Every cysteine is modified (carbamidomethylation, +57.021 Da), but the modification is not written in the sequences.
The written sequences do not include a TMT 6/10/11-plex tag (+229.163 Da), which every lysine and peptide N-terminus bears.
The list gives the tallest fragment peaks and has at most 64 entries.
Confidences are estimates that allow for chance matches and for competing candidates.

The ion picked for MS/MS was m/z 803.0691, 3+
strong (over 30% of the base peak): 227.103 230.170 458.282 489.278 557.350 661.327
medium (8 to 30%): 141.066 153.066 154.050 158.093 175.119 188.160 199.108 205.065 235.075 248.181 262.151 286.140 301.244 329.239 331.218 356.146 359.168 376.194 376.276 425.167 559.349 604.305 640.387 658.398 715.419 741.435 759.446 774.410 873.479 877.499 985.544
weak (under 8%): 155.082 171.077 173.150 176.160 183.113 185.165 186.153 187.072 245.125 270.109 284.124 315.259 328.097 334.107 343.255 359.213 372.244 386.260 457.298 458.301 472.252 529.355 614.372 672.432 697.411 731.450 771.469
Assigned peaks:
y1-NH3+	158.09
y1+	175.12
int GE	187.07
int TP	199.11
int M[+15.9949]G	205.07
int PE	227.10
intact tag	230.17
int SM[+15.9949]	235.08
y2-NH3+	245.13
y2+	262.15
int GEV	286.14
a1+	301.24
b1+	329.24
int M[+15.9949]GE	334.11
int PEE	356.15
y3-NH3+	359.17
y3+	376.19
b2+	458.28
y4-NH3+	472.25
y4+	489.28
a3+	529.36
b3+	557.35
y5+	604.31
b4-H2O+	640.39
b4+	658.40
y6+	661.33
a5+	731.45
b5-H2O+	741.44
b5+	759.45
y7+	774.41
y8+	873.48
b7+	985.54
Best hit: VEVTTPEESM[+15.9949]GEVIGDINSR
Confidence in the match: firm
Mods: oxidation on M10; Formula: C97[13C]4H168N25[15N]O39S; Calculated monoisotopic mass: 2406.1787 Da; Mass error: +2.8 ppm; Explained intensity: 73%; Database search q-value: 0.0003; Measured neutral mass: 2406.185 Da; Order not fixed by the main ion series: P6-E7, E8-E12

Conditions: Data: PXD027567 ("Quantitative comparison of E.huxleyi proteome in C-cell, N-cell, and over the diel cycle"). The sample under study is from Emiliania huxleyi. The proteins underwent trypsin digestion. MS/MS on Q Exactive HF, fragmentation by HCD.